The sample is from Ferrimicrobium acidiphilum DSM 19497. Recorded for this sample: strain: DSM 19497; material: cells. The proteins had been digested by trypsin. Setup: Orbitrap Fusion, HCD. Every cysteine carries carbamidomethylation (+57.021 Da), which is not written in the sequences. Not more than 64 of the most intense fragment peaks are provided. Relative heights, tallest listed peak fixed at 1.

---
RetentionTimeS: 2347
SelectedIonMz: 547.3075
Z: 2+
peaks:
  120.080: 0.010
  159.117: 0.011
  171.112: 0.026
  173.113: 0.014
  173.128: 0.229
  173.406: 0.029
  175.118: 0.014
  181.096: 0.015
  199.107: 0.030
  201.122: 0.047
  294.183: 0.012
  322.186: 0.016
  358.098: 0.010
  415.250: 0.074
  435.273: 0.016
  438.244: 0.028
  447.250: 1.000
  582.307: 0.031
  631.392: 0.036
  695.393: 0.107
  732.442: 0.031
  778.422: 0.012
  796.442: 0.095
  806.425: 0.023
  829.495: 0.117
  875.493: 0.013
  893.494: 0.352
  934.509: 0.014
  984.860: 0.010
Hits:
- SIPTLM[Oxidation]LFR (prob. 99%)
Molecular formula: C50H84N12O13S | Theoretical neutral mass: 1092.6002 Da | Mass error: +0.3 ppm | Intensity explained: 95% | Bond coverage: 7 of 8 | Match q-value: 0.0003 | Protein match: Thioredoxin (trxA2, A0A0D8FT52) | Location: 75-83 | Taxon: Ferrimicrobium acidiphilum | Peptide ends: one end was not made by the enzyme
Annotation: 175.118 y1 | 322.186 y2 | 435.273 y3 | 582.307 y4 | 695.393 y5 | 796.442 y6 | 893.494 y7 | 447.250 y7++ | 201.122 b2 | 631.392 y5-CH4SO | 732.442 y6-CH4SO | 778.422 y6-H2O | 829.495 y7-CH4SO | 875.493 y7-H2O | 415.250 y7-CH4SO++ | 438.244 y7-H2O++ | 173.128 a2 | 171.112 internal PT-CO | 181.096 internal PT-H2O | 199.107 internal PT | 120.080 F immonium